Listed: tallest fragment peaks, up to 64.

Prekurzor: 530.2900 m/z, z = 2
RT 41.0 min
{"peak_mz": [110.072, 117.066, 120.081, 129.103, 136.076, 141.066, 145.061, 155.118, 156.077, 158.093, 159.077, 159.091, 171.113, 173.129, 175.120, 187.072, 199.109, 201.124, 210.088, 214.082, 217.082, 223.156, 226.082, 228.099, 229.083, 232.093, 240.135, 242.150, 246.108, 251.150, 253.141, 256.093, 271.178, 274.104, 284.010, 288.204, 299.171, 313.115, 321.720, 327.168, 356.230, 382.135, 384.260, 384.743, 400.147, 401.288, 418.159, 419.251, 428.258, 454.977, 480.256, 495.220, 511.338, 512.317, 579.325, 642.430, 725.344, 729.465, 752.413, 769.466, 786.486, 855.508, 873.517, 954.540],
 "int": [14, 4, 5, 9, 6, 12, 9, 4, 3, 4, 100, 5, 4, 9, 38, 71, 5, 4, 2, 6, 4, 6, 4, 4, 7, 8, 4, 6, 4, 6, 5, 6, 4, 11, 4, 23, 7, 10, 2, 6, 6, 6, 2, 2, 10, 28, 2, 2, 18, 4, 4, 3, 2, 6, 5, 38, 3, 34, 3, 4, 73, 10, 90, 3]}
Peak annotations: 175.120: y1 +R, 288.204: y2 +L, 401.288: y3 +L, 642.430: y5 +IQ, 321.720: y5^2+, 729.465: y6 +S, 786.486: y7 +G, 873.517: y8 +S, 187.072: b2 +DA, 274.104: b3 +S, 418.159: b5 +GS, 158.093: y1-17, 271.178: y2-17, 384.260: y3-17, 511.338: y4-18, 512.317: y4-17, 356.230: y6-18^2+, 769.466: y7-17, 384.743: y7-18^2+, 855.508: y8-18, 428.258: y8-18^2+, 256.093: b3-18, 313.115: b4-18, 400.147: b5-18, 159.077: a2, 246.108: a3, 117.066: int SG-28, 145.061: int SG, 173.129: int SI-28, 201.124: int SI, 214.082: int SGS-18, 232.093: int SGS, 242.150: int IQ
Call: DASGSIQLLR
Match probability: 90%
Next best: none close
Elemental formula: C44H78N14O16
Bond coverage: 7 of 9
Source protein: Diphthine methyltransferase (DPH7, Q9BTV6)
Species: Homo sapiens
Residues whose order the peaks leave open: D1-A2, I6-Q7

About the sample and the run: Derived from Homo sapiens. The fragments were produced by HCD.